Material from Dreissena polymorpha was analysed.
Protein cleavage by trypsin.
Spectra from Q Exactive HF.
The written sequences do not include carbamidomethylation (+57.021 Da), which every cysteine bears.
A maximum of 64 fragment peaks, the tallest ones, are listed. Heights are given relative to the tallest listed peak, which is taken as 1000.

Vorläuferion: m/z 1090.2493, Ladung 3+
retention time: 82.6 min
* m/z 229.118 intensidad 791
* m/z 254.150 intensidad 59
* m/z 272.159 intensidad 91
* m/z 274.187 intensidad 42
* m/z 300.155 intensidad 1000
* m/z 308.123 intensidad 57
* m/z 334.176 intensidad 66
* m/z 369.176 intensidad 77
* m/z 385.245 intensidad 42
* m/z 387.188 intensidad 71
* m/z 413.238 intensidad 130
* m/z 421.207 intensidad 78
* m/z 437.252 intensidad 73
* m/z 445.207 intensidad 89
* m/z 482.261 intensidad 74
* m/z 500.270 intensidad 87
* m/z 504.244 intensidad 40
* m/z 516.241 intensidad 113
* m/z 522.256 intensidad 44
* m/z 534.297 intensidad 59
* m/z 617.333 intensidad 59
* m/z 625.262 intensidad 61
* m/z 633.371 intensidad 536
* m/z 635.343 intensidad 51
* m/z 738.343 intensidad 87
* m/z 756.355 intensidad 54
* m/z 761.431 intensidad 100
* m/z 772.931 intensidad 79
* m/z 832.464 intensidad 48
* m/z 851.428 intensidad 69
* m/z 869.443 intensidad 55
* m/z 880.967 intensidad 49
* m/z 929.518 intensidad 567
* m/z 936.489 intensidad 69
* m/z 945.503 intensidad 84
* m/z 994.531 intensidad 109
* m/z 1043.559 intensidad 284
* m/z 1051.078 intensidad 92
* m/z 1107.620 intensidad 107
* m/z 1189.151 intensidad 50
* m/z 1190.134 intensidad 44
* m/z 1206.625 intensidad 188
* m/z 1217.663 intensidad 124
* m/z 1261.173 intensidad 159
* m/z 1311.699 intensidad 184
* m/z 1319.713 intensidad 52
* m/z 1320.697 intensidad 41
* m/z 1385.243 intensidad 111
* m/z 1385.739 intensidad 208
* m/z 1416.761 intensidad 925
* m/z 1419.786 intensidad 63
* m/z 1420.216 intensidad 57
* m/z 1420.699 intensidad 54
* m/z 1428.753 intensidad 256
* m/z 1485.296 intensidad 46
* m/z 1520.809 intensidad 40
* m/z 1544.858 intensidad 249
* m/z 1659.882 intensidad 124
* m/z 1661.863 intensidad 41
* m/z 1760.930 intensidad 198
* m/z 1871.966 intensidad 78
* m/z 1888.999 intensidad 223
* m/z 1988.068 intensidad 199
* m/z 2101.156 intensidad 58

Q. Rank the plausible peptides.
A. {"DIALSFTSGYLIVQTDKPLYNPAQPVYVR": "99%"}

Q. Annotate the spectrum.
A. [(229.118, "b2"), (272.159, "a3"), (274.187, "y2"), (300.155, "b3"), (308.123, "int SGY"), (334.176, "int GYL"), (385.245, "a4"), (413.238, "b4"), (421.207, "int SGYL"), (437.252, "y3"), (482.261, "b5-H2O"), (500.270, "b5"), (633.371, "y5"), (761.431, "y6"), (772.931, "y13 2+"), (832.464, "y7"), (880.967, "y15 2+"), (929.518, "y8"), (936.489, "y16-NH3 2+"), (994.531, "y17 2+"), (1043.559, "y9"), (1051.078, "y18 2+"), (1107.620, "y19 2+"), (1189.151, "y20 2+"), (1206.625, "y10"), (1217.663, "y21 2+"), (1261.173, "y22 2+"), (1311.699, "y23 2+"), (1319.713, "y11"), (1385.243, "y24 2+"), (1385.739, "y24 2+ isotope"), (1416.761, "y12"), (1420.216, "y25-NH3 2+"), (1428.753, "y25 2+"), (1485.296, "y26 2+"), (1520.809, "y27 2+"), (1544.858, "y13"), (1659.882, "y14"), (1760.930, "y15"), (1871.966, "y16-NH3"), (1888.999, "y16"), (1988.068, "y17"), (2101.156, "y18")]

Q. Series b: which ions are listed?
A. b2, b3, b4 and b5.